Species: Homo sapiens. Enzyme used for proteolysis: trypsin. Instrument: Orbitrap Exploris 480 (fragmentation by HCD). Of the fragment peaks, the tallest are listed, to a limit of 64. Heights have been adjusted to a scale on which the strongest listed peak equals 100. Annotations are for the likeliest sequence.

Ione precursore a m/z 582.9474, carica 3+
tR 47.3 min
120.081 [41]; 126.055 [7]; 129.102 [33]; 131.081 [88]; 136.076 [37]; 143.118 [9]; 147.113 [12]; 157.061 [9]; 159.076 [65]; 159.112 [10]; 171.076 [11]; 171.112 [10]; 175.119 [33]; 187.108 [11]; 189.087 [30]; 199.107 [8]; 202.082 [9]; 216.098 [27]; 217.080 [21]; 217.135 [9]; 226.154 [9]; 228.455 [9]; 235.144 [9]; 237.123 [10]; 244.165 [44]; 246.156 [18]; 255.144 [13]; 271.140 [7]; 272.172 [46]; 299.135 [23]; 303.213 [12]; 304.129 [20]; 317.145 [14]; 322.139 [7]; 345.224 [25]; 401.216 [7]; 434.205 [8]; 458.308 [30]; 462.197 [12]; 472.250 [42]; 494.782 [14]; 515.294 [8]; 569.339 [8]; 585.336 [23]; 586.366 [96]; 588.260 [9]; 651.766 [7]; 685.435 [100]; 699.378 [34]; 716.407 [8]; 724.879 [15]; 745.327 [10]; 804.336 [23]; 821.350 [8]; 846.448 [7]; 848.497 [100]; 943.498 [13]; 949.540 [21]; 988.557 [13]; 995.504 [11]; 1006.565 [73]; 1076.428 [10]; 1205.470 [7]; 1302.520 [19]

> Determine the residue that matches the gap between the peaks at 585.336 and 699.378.
The gap equals 114.042 and corresponds to asparagine (N), which has a residue mass of 114.043.

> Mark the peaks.
175.119 is y1+, 272.172 is y2+, 401.216 is y3+, 472.250 is y4+, 585.336 is y5+, 699.378 is y6+, 846.448 is y7+, 943.498 is y8+, 217.080 is b2+, 804.336 is b7+, 255.144 is y2-NH3+, 189.087 is a2+, 120.081 is Imm-F

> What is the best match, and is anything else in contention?
SESQKEDPFNIAEPR
Match confidence: 99%

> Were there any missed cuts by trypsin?
1 missed: after K5.